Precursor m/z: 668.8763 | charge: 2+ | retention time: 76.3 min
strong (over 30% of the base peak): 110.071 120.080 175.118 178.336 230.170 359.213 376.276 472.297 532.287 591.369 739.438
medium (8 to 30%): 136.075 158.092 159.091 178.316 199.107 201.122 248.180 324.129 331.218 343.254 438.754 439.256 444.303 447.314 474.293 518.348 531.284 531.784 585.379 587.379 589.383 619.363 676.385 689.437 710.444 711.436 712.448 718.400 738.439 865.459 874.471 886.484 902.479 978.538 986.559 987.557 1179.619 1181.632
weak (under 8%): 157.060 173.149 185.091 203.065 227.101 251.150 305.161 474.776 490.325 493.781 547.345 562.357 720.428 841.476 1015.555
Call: (tmt)-ELFGPELFR (0.99)
Modified residues: a TMT 6/10/11-plex tag on the N-terminus; Monoisotopic mass: 1335.7390 Da; Intensity explained: 38%; Bond coverage: 7 of 8; Protein: Replication factor C subunit 4 (RFC4, P35249); Location: 94-102; Order not fixed by the main ion series: P5-E6
Identified fragments: 175.118 [y1 +R], 865.459 [y7], 978.538 [y8 +L], 359.213 [b1 +(tmt)-E], 472.297 [b2 +L], 619.363 [b3 +F], 676.385 [b4 +G], 902.479 [b6 +PE], 1015.555 [b7 +L], 158.092 [y1-NH3], 305.161 [y2-NH3], 331.218 [a1], 444.303 [a2], 591.369 [a3], 120.080 [immonium F], 230.170 [tag ion]

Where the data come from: Species: Homo sapiens. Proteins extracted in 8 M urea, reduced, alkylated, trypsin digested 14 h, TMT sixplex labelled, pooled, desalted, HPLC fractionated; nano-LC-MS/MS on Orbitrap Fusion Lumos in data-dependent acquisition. Conditions of this sample: material: cultured cells. Enzyme: trypsin. How were the spectra acquired? On Orbitrap Fusion Lumos, using HCD.